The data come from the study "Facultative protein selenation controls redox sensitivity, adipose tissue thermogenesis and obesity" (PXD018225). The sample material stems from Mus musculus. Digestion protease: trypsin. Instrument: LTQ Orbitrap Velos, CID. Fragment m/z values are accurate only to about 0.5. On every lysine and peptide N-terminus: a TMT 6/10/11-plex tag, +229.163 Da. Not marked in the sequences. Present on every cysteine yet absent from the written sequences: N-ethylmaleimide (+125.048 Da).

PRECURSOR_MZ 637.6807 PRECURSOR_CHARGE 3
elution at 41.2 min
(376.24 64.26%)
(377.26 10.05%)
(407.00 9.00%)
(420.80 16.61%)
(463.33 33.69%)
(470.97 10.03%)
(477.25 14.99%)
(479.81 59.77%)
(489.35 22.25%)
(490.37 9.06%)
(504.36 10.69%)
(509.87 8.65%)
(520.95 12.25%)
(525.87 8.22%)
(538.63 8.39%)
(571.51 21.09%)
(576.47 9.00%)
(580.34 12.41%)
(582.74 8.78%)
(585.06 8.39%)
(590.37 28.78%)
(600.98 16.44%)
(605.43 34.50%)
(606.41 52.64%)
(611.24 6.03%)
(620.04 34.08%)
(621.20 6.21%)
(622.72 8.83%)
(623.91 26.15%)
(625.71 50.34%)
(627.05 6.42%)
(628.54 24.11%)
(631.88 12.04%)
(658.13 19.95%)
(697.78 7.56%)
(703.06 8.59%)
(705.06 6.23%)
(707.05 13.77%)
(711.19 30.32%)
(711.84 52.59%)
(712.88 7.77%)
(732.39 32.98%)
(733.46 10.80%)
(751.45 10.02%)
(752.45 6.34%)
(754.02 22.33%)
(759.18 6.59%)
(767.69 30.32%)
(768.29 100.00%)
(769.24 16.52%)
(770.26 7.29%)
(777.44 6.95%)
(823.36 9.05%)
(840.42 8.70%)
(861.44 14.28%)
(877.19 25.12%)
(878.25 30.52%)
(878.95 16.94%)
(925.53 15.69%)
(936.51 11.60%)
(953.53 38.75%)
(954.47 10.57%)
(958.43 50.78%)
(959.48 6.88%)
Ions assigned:
- 376.24: y1
- 420.80: b5^2+
- 477.25: b6^2+
- 479.81: y5^2+
- 504.36: y2
- 525.87: b7^2+
- 590.37: b3
- 631.88: precursor-H2O^3+
- 732.39: y3
- 733.46: y3 isotope
- 768.29: b10^2+ or y10^2+
- 840.42: b5
- 861.44: y4
- 953.53: b6
- 954.47: b6 isotope
- 958.43: y5
- 959.48: y5 isotope
Best candidate: FRGYSIPECQK [very high, 99%]
Elemental formula: C81[13C]8H137N19[15N]2O23S
Monoisotopic mass: 1910.0126 Da
Explained intensity: 38%
Backbone bonds with an ion: 7 of 10
Precursor neutral mass: 1910.020 Da
Order not shown by the fragments: F1-G3, Y4-S5